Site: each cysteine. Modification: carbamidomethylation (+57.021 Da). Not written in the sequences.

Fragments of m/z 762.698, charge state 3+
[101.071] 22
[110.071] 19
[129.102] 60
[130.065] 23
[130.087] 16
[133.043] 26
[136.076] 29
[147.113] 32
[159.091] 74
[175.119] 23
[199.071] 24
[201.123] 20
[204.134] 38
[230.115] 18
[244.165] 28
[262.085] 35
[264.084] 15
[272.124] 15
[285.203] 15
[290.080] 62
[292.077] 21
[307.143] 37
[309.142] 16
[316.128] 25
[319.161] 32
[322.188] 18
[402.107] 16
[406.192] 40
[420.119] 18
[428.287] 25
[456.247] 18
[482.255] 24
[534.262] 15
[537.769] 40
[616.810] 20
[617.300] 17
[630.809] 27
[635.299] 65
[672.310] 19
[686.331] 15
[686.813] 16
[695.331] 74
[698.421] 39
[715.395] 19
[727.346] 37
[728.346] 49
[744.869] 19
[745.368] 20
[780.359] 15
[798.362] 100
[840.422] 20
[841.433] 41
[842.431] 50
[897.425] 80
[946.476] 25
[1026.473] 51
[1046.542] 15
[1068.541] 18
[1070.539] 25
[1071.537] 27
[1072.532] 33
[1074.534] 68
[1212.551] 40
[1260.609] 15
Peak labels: 147.11 y1 +K, 204.13 y2 +G, 319.16 y3 +N(deam), 406.19 y4 +S, 635.30 y6 +TQ, 798.36 y7 +Y, 897.43 y8 +V, 1026.47 y9 +E, 1212.55 y10 +W, 285.20 b2 +KR, 715.40 b6, 946.48 b9 +SSG, 1074.53 b10 +Q, 537.77 b10++, 1260.61 b11 +W, 630.81 b11++, 695.33 b12++ +E, 744.87 b13++ +V, 129.10 y1-H2O, 130.09 y1-NH3, 686.33 b12-H2O++, 686.81 b12-NH3++, 1046.54 a10, 230.12 internal TQ, 316.13 internal WE, 101.07 imm(Q), 136.08 imm(Y), 159.09 imm(W), 745.37 b13++ M+1
Proposed peptide: KRPDFASSGQWEVYTQSN(deam)GK
Confidence in the match: very strong
Modifications: deamidation on N18 | Molecular formula: C100H148N28O34 | Theoretical neutral mass: 2285.0713 Da | Source protein: Dimethylaniline monooxygenase [N-oxide-forming] 2 (Fmo2, Q8K2I3) | Organism: Mus musculus

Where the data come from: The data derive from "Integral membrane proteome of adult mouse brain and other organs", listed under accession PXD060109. This sample is of Mus musculus origin. Sample conditions: genotype: wild type; material: kidney; extract: integral membrane fraction (carbonate-extracted); time: adult. Proteolysis was carried out with trypsin.